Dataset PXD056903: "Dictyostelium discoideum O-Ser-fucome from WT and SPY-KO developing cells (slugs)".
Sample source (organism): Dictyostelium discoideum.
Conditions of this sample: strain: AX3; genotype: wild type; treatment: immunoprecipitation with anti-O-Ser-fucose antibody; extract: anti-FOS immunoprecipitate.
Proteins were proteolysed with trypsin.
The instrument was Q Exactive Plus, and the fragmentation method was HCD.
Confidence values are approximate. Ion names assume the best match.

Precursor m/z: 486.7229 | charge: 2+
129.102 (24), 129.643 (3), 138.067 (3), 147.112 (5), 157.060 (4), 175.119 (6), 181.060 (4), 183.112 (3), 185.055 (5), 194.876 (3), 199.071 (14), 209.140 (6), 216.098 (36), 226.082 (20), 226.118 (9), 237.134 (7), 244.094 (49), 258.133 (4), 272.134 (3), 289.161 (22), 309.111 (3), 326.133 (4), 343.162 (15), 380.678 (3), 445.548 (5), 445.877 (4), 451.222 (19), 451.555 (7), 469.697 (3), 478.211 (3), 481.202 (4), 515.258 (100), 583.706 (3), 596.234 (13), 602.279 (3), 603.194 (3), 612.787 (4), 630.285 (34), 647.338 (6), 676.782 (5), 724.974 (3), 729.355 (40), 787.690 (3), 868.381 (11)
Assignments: 175.12 (y1); 216.10 (a2); 226.08 (b2-H2O); 244.09 (b2); 258.13 (y4 2+); 272.13 (y2-NH3); 289.16 (y2); 326.13 (b3-NH3); 343.16 (b3); 478.21 (prec-NH3 2+); 515.26 (y4); 630.29 (y5); 729.36 (y6)
Interpretation: NEVDPENR - very high, 98%
Chemical formula: C38H61N13O17 | Monoisotopic mass: 971.4308 Da | Bonds covered: 5 of 7 | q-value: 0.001 | Taxon: Dictyostelium discoideum | Measured neutral mass: 971.431 Da